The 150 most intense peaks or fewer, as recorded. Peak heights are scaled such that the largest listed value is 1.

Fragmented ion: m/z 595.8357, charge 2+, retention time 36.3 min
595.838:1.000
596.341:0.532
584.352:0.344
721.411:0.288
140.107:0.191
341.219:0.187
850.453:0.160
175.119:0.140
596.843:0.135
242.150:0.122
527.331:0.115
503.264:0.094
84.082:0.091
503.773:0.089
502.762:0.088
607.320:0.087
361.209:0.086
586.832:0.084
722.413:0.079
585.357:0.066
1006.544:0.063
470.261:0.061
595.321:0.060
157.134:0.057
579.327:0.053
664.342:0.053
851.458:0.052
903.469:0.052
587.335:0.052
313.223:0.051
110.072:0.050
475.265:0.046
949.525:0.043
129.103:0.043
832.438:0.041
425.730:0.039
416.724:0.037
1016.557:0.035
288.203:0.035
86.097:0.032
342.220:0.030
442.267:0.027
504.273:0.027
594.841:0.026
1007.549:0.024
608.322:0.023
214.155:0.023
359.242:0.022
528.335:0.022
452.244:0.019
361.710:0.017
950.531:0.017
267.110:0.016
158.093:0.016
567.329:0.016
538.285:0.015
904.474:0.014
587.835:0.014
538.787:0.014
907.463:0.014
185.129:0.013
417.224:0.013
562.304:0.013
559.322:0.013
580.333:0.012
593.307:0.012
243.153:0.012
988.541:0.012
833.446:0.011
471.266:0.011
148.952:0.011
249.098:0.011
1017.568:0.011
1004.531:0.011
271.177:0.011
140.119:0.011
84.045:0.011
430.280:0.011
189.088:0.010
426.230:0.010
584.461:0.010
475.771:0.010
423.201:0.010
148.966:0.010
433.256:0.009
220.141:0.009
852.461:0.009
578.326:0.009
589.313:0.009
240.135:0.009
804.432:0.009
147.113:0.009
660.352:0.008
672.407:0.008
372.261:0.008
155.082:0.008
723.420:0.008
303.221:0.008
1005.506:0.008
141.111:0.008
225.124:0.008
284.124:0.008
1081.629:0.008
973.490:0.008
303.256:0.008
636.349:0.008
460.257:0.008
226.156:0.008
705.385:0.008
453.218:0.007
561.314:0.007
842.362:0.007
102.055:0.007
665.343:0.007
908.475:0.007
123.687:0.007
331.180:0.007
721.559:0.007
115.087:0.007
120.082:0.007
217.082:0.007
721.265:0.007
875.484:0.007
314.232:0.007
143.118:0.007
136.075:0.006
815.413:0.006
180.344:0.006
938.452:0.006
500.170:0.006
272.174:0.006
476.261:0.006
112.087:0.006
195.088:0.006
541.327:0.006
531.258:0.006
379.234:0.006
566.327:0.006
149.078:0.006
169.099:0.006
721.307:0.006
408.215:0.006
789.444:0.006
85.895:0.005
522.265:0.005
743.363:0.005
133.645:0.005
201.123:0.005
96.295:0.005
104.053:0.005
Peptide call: K[+56.0262]GVEHGPAAIR, likely; [+56.0262]-KGVEHGPAAIR, unlikely
The doubt is over which residue is modified.
Source protein: Arginase-2, mitochondrial (ARG2, P78540)
Location: 40-50
Measured neutral mass: 1189.657 Da
Ions assigned for the leading candidate:
imm E-H2O	84.05
imm L/I	86.10
imm E	102.06
imm H	110.07
imm R-NH3	112.09
internal-GP	155.08
a(1)	157.13
y(1)-NH3	158.09
internal-PA	169.10
y(1)	175.12
internal-AI	185.13
internal-HG	195.09
a(2)	214.16
b(2)-NH3	225.12
internal-PAA	240.14
b(2)	242.15
b(2) iso1	243.15
internal-EH-H2O	249.10
internal-EH	267.11
y(2)-NH3	271.18
y(2)	288.20
a(3)	313.22
b(3)	341.22
b(3) iso1	342.22
y(3)	359.24
y(7)²⁺	361.21
y(7)²⁺ iso1	361.71
b(8)²⁺	416.72
b(8)²⁺ iso1	417.22
internal-GVEH	423.20
y(8)²⁺	425.73
y(8)²⁺ iso1	426.23
y(4)	430.28
a(4)	442.27
b(4)	470.26
b(4) iso1	471.27
y(9)²⁺	475.27
y(10)²⁺	503.77
y(10)²⁺ iso1	504.27
y(5)	527.33
y(5) iso1	528.34
y(6)-NH3	567.33
a(5)	579.33
a(5) iso1	580.33
y(6)	584.35
y(6) iso1	585.36
p-H2O²⁺	586.83
p-H2O²⁺ iso1	587.34
p-H2O²⁺ iso2	587.84
b(5)-H2O	589.31
p²⁺	595.84
p²⁺ iso1	596.34
p²⁺ iso2	596.84
b(5)	607.32
b(5) iso1	608.32
a(6)	636.35
b(6)	664.34
b(6) iso1	665.34
y(7)	721.41
y(7) iso1	722.41
y(7) iso2	723.42
a(8)	804.43
b(8)-NH3	815.41
b(8)	832.44
b(8) iso1	833.45
y(8)	850.45
y(8) iso1	851.46
y(8) iso2	852.46
b(9)	903.47
b(9) iso1	904.47
y(9)	949.53
y(9) iso1	950.53
y(10)-H2O	988.54
y(10)	1006.54
y(10) iso1	1007.55
b(10)	1016.56
b(10) iso1	1017.57

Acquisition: The sample is from Homo sapiens. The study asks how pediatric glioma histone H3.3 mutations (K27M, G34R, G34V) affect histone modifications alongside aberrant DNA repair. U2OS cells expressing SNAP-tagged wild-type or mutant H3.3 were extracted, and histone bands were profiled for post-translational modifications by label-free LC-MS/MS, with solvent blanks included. The peptides result from digestion with trypsin. Instrument: Q Exactive HF (fragmentation by HCD).